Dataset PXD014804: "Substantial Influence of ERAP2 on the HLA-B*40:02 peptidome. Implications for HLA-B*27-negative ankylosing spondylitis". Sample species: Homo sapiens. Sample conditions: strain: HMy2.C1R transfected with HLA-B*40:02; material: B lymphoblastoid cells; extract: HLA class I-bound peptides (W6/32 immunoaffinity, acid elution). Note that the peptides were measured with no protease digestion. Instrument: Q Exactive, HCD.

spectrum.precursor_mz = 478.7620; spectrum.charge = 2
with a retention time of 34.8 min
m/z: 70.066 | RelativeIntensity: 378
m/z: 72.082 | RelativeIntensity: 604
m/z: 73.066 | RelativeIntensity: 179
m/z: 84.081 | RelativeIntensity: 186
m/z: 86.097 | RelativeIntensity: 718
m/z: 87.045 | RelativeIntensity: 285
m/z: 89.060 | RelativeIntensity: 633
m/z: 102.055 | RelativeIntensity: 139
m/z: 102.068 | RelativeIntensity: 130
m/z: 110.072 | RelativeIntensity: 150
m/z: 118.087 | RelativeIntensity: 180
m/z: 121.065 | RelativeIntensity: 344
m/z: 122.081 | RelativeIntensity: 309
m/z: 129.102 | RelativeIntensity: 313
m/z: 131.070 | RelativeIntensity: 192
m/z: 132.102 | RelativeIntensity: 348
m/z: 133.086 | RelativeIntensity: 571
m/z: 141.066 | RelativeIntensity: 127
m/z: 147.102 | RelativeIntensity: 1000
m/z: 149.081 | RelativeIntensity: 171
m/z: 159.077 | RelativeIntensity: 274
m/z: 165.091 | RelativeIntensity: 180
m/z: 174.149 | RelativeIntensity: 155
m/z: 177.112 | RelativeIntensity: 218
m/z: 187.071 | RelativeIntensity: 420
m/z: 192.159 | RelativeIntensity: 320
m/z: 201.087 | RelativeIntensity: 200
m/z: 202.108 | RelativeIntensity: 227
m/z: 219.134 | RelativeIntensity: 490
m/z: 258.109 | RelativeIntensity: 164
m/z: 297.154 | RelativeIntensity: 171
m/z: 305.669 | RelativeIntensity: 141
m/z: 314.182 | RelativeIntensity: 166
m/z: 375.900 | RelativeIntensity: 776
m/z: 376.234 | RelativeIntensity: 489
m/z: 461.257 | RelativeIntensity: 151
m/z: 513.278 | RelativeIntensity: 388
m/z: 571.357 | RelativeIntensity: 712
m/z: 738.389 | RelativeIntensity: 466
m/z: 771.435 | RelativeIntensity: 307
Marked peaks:
P immonium 70.07
V immonium 72.08
L/I immonium 86.10
E immonium 102.06
y1 132.10
y2 219.13
b6-NH3++ 297.15
b6++ 305.67
b5 513.28
b7 738.39
Shortlist:
#1 VERGAPQSL (very high, 99%)
Modifications: none; Formula: C40H69N13O14; Theoretical neutral mass: 955.5087 Da; Mass error: +0.8 ppm; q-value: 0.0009; Species: Homo sapiens; Precursor neutral mass: 955.509 Da; Order not shown by the fragments: V1-A5